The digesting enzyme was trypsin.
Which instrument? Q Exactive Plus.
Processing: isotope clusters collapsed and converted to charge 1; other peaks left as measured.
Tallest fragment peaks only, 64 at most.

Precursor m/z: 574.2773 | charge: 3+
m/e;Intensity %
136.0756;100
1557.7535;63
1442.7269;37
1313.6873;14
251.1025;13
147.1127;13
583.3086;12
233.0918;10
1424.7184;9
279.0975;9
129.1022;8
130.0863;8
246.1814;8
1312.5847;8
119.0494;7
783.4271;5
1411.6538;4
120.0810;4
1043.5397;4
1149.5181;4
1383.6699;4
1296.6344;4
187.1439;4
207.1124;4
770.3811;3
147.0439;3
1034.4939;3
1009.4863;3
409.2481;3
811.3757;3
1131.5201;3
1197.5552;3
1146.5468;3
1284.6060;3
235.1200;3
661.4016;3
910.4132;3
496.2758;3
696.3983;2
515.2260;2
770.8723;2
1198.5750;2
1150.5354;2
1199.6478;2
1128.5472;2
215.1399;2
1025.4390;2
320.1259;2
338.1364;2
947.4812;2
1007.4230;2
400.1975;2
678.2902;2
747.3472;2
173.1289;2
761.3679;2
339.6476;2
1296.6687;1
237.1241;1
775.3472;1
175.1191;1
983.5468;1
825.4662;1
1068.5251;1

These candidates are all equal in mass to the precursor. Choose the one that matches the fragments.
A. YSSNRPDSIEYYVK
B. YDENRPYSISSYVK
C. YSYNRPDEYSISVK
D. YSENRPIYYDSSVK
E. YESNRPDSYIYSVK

Which one? B, YDENRPYSISSYVK. Ion matches (b and y): 9 for A, 18 for B, 6 for C, 5 for D and 5 for E.

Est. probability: 99%
Peaks accounted for: [(147.1127, "y1"), (246.1814, "y2"), (409.2481, "y3"), (496.2758, "y4"), (583.3086, "y5"), (696.3983, "y6"), (783.4271, "y7"), (1043.5397, "y9"), (1199.6478, "y10"), (1313.6873, "y11"), (1442.7269, "y12"), (1557.7535, "y13"), (279.0975, "b2"), (678.2902, "b5"), (339.6476, "b5++"), (775.3472, "b6"), (1025.4390, "b8"), (1312.5847, "b11"), (129.1022, "y1-H2O"), (130.0863, "y1-NH3"), (1296.6687, "y11-NH3"), (1424.7184, "y12-H2O"), (770.3811, "y13-H2O++"), (770.8723, "y13-NH3++"), (1007.4230, "b8-H2O"), (251.1025, "a2"), (747.3472, "a6"), (320.1259, "SSY-H2O internal"), (338.1364, "SSY internal"), (400.1975, "ENR internal"), (515.2260, "DENR internal"), (136.0756, "immonium Y")]